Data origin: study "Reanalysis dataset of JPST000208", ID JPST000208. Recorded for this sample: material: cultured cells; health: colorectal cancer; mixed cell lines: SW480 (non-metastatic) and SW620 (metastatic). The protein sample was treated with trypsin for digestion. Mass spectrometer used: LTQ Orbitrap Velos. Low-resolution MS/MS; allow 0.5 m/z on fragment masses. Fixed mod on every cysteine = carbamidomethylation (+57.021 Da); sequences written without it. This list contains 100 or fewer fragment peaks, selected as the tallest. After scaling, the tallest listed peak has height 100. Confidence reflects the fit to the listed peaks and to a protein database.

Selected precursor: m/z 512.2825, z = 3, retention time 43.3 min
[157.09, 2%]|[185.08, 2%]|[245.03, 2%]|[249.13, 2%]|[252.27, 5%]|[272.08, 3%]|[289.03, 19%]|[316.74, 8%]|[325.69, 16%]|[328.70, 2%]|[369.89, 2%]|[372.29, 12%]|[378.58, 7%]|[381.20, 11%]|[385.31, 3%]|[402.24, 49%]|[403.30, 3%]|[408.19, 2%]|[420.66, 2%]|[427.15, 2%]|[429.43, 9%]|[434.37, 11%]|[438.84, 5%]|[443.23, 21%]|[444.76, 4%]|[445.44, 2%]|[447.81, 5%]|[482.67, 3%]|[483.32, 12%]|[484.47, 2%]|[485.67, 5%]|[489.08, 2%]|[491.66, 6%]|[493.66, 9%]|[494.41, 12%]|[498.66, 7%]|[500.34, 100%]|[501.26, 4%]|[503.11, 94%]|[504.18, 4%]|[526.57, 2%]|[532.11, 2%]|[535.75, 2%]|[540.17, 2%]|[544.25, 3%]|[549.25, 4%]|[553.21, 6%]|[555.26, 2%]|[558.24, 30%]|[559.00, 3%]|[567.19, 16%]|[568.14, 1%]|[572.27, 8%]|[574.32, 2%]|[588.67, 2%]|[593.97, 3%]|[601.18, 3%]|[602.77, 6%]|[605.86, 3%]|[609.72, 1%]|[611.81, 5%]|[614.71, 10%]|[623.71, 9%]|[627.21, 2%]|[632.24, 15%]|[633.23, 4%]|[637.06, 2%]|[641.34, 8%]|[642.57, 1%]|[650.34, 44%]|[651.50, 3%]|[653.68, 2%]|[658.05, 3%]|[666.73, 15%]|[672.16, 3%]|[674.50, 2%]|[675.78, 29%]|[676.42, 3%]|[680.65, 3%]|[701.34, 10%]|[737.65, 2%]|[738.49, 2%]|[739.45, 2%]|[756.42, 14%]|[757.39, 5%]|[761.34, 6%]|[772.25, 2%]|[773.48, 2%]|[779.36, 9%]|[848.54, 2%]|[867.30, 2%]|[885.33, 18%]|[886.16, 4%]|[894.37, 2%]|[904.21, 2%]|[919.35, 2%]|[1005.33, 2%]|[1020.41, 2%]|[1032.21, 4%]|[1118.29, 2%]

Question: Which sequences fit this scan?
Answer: ALKGIGTDEFTLNR
Posterior probability: 0.99
Also possible: none close

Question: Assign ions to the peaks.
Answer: 503.11 y4+, 402.24 y3+, 650.34 y5+, 558.24 b11-H2O++, 675.78 y12++, 443.23 b9++, 289.03 y2+, 885.33 b9+, 325.69 y5++, 567.19 b11++, 632.24 y5-H2O+, 756.42 b8+, 483.32 b5+, 434.37 b9-H2O++, 614.71 b12-H2O++, 779.36 y6+, 623.71 b12++, 641.34 b7+, 761.34 y6-H2O+, 447.81 y7++, 611.81 y11++, 757.39 b8+ isotope, 504.18 y4+ isotope, 886.16 b9+ isotope, 633.23 y5-H2O+ isotope, 272.08 y2-NH3+, 403.30 y3+ isotope, 651.50 y5+ isotope, 484.47 b5+ isotope, 185.08 b2+, 894.37 y7+

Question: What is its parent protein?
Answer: Annexin A3 (ANXA3, P12429), residues 261 to 274.

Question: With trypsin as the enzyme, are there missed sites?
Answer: Yes, 1: after K3.

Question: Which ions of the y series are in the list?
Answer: y2, y3, y4, y5, y6, y7, y11 and y12.

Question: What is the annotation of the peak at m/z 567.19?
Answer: The m/z 567.19 peak is b11++, meaning the first 11 residues (ALKGIGTDEFT), charge 2+.